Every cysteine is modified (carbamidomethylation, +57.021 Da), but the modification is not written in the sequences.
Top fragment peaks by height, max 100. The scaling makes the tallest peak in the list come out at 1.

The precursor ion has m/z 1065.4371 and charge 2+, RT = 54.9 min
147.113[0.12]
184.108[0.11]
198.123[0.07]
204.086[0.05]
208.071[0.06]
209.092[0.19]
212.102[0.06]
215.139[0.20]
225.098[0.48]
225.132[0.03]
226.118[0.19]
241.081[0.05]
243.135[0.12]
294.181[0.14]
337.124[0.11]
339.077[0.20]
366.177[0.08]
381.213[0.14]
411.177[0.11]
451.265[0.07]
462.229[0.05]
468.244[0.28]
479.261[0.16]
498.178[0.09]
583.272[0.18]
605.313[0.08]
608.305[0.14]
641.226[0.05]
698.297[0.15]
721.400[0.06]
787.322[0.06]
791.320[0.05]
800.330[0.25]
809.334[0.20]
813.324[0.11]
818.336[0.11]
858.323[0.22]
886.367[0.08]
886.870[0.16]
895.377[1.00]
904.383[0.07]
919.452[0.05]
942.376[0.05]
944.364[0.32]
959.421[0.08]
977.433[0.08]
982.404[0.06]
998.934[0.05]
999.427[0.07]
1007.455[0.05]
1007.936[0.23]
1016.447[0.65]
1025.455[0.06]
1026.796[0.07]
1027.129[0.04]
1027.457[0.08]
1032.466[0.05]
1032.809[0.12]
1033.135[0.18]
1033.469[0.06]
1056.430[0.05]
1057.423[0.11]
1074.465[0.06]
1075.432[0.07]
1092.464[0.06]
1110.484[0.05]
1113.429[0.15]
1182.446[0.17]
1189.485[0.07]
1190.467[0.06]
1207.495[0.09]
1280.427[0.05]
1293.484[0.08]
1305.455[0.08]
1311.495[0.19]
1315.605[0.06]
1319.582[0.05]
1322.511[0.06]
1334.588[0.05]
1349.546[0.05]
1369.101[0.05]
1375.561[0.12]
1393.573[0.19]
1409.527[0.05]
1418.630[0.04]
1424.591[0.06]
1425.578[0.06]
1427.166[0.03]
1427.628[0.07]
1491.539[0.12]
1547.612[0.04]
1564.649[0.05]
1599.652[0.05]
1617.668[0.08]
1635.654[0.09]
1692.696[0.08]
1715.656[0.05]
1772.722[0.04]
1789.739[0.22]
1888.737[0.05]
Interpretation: NKPGPNIES[Phospho]GNEDDDSSFK
Probability correct: 99%
Modified residues: phosphorylation on S9
Formula: C84H129N24O39P
Intensity explained: 53%
Bond coverage: 13 of 18
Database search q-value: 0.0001
Measured neutral mass: 2128.860 Da
Peak assignments: y1 at 147.113 | internal-PN-CO at 184.108 | internal-PN at 212.102 | internal-IE-CO at 215.139 | b2-H2O at 225.132 | b2-NH3 at 226.118 | internal-IE at 243.135 | y2 at 294.181 | internal-PGPN at 366.177 | y3 at 381.213 | y4 at 468.244 | internal-PGPNI at 479.261 | y5 at 583.272 | internal-PGPNIE at 608.305 | y6 at 698.297 | b7 at 721.400 | y7 at 813.324 | y15-H3PO4++ at 818.336 | y15-H2O++ at 858.323 | y17-H3PO4++ at 895.377 | b9-H3PO4 at 919.452 | y8 at 942.376 | y17++ at 944.364 | y18-H3PO4++ at 959.421 | b9-H2O at 999.427 | precursor-H3PO4++ at 1016.447 | b10-NH3 at 1057.423 | b10 at 1074.465 | y10 at 1113.429 | y11-H3PO4 at 1182.446 | y11 at 1280.427 | y12-H3PO4 at 1311.495 | b13-H3PO4 at 1334.588 | y13-H3PO4 at 1424.591 | b14 at 1547.612 | b15-H3PO4 at 1564.649 | y16-H3PO4 at 1692.696 | y15-H2O at 1715.656 | y17-H3PO4 at 1789.739

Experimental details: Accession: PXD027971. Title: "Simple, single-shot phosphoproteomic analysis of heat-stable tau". The study covers Macaca mulatta and Rattus norvegicus. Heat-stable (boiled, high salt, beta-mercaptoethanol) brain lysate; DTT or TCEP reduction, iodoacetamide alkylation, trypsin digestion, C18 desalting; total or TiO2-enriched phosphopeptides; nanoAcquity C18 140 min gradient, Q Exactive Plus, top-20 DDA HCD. Sample details: material: dorsolateral prefrontal cortex; time: 7 years of age; age group: young; extract: heat-stable fraction, TiO2 phosphopeptide enrichment. Peptides were produced with trypsin as the protease.